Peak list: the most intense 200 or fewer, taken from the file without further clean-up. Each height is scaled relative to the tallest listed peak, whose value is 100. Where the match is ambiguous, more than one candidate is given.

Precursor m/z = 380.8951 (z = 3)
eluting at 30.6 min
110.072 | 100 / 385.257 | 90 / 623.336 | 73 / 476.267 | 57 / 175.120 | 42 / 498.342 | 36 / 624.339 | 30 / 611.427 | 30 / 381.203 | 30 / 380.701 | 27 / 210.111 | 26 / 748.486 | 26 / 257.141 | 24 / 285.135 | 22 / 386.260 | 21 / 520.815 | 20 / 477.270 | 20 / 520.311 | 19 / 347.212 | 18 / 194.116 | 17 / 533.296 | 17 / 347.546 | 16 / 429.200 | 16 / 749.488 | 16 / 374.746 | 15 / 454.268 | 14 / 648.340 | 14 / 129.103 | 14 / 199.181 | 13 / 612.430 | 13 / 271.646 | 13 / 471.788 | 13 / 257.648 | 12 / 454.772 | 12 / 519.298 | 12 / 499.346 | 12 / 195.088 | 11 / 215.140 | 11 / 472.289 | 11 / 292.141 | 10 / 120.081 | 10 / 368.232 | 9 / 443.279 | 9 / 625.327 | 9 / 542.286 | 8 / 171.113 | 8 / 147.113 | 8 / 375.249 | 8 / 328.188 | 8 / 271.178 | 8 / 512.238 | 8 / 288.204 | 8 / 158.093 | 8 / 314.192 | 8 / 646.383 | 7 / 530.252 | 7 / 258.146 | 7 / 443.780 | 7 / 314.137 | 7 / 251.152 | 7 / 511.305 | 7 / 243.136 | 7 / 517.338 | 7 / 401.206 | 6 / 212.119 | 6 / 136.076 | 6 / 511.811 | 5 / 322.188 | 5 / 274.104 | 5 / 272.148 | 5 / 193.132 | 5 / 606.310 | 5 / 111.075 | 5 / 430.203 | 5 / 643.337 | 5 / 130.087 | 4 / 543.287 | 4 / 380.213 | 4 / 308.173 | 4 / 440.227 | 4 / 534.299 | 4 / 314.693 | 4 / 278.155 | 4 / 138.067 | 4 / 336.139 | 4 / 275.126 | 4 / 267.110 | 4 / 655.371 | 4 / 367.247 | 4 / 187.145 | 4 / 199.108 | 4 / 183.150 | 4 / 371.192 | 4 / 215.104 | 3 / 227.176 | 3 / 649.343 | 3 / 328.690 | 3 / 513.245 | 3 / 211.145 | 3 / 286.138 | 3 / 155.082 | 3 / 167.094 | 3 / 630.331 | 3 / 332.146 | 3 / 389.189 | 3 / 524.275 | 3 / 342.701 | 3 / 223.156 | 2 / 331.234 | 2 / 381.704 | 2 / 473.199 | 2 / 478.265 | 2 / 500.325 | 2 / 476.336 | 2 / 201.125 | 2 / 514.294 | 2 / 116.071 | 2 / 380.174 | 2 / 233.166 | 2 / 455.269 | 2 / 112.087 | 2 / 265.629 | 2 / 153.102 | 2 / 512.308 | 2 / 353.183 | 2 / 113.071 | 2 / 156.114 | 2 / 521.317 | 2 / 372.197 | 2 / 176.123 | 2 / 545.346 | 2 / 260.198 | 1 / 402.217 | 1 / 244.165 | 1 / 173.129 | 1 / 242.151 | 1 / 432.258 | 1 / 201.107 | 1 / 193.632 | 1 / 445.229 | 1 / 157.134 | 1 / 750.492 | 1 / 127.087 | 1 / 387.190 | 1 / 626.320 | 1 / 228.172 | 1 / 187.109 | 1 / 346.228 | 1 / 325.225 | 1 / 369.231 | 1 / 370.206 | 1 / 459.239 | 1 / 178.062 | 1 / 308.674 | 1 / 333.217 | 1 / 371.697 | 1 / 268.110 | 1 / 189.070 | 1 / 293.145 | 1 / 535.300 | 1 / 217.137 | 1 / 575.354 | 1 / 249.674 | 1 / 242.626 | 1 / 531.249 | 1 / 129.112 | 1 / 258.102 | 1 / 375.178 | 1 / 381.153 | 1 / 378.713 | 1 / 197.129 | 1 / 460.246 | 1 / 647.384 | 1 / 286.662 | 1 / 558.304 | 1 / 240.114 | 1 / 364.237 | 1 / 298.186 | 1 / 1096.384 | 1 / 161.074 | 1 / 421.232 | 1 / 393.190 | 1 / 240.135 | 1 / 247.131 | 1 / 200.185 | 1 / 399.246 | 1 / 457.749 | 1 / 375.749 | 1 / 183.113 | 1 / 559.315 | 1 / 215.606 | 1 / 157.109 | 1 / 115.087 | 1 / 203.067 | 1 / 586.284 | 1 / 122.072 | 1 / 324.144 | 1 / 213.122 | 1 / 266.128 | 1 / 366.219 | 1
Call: TPGHHLLPLR (99%)
Modifications: none
Elemental formula: C52H85N17O12
Explained intensity: 50%
Bonds covered: 9 of 9
Protein's organism: Homo sapiens
Residues whose order the peaks leave open: none
Marked peaks:
mz,ion
175.120,y1
288.204,y2
385.257,y3
193.132,y3++
498.342,y4
249.674,y4++
611.427,y5
748.486,y6
374.746,y6++
443.279,y7++
471.788,y8++
520.311,y9++
347.212,y9+++
199.108,b2
393.190,b4
530.252,b5
265.629,b5++
643.337,b6
378.713,b7++
157.109,y1-H2O
158.093,y1-NH3
271.178,y2-NH3
367.247,y3-H2O
368.232,y3-NH3
375.178,b4-H2O
512.238,b5-H2O
625.327,b6-H2O
171.113,a2
127.087,PG-CO internal
155.082,PG internal
167.094,GH-CO internal
183.150,LP-CO internal
195.088,GH internal
199.181,LL-CO internal
211.145,LP internal
223.156,HL-CO internal
227.176,LL internal
247.131,HH-CO internal
251.152,HL internal
275.126,HH internal
292.141,PGH internal
332.146,GHH internal
364.237,HLL internal
429.200,PGHH internal
445.229,GHHL internal
542.286,PGHHL internal
655.371,PGHHLL internal
110.072,imm. H
112.087,imm. R-NH3
111.075,imm. H 13C
176.123,y1 13C
193.632,y3++ 13C
200.185,LL-CO internal 13C
266.128,b5++ 13C
293.145,PGH internal 13C
347.546,y9+++ 13C
369.231,y3-NH3 13C
375.249,y6++ 13C
375.749,y6++ 13C2
386.260,y3 13C
430.203,PGHH internal 13C
443.780,y7++ 13C
472.289,y8++ 13C
499.346,y4 13C
513.245,b5-H2O 13C
520.815,y9++ 13C
521.317,y9++ 13C2
543.287,PGHHL internal 13C
612.430,y5 13C
749.488,y6 13C
750.492,y6 13C2

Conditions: Biological source: Homo sapiens. Fragmented by HCD.